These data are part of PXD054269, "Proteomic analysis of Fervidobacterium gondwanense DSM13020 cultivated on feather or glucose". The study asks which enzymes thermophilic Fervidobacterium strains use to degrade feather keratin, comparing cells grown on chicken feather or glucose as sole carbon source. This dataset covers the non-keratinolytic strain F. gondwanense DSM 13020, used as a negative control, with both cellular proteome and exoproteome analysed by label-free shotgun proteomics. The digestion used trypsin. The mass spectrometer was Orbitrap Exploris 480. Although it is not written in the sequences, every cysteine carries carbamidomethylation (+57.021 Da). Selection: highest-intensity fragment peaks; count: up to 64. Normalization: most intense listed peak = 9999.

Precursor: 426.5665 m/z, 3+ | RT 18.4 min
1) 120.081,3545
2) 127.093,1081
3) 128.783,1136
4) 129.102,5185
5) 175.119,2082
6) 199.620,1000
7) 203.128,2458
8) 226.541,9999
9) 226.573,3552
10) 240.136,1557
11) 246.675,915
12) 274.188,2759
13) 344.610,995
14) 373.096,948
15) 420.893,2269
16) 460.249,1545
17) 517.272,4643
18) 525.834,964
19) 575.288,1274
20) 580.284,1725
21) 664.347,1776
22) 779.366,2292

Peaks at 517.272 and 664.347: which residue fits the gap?
The gap is 147.075, which matches phenylalanine (F), residue mass 147.068.

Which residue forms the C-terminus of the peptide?
Arginine (R).

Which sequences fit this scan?
KIEKDFGGEVR
Confidence: almost certain

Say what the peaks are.
| m/z | ion |
|---|---|
| 517.272 | y5 |
| 120.081 | imm. F |
| 274.188 | y2 |
| 779.366 | y7 |
| 420.893 | precursor-NH3³⁺ |
| 175.119 | y1 |
| 664.347 | y6 |
| 460.249 | y4 |
| 575.288 | y10²⁺ |

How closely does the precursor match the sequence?
Using the theoretical m/z of 426.5665, one obtains an error of +0.1 ppm.